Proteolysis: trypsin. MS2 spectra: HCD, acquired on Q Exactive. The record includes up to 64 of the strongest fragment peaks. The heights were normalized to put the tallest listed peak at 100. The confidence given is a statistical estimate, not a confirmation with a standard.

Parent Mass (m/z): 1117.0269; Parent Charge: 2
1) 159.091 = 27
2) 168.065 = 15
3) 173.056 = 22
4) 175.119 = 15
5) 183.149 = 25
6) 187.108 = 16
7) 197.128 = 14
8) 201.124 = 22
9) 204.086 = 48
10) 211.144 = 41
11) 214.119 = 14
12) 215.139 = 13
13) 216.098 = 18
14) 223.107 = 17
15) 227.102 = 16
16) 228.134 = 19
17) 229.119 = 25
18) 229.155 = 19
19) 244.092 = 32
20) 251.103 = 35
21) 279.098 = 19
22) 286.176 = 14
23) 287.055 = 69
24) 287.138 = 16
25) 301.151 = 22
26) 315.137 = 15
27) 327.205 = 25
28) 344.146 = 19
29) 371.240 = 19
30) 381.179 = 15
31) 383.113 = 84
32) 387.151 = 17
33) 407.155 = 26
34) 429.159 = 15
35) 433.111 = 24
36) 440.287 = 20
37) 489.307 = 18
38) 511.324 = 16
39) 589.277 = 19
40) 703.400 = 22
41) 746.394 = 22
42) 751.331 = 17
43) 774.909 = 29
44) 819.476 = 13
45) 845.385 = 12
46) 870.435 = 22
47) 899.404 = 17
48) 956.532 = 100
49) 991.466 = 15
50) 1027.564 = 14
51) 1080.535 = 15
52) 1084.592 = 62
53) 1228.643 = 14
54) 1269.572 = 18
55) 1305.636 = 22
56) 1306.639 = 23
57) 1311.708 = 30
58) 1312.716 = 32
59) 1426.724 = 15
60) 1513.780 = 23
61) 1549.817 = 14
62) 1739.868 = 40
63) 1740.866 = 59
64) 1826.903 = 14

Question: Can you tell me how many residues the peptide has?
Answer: Residues: 22.

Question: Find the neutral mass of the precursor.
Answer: Applying (m/z − 1.00728) × 2 yields 2232.039 Da.

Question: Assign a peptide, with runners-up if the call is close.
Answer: NEYSPESDGGLGAPLGGNFPVR 99%

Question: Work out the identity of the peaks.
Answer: 956.532 is y9, 1084.592 is y11, 1740.866 is y18 M+1, 1739.868 is y18, 1312.716 is y14 M+1, 244.092 is b2, 1311.708 is y14, 407.155 is b3, 1513.780 is y16, 746.394 is y7, 870.435 is y18++, 228.134 is int(GGL), 371.240 is y3, 216.098 is a2, 175.119 is y1, 429.159 is int(PESD), 1426.724 is y15, 1027.564 is y10, 1826.903 is y19

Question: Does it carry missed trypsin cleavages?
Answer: None present.

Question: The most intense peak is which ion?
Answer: m/z 956.532, ion y9, the last 9 residues (PLGGNFPVR), charge 1+.

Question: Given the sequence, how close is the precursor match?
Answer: The mass error is -2.5 ppm, as the calculated m/z is 1117.0296.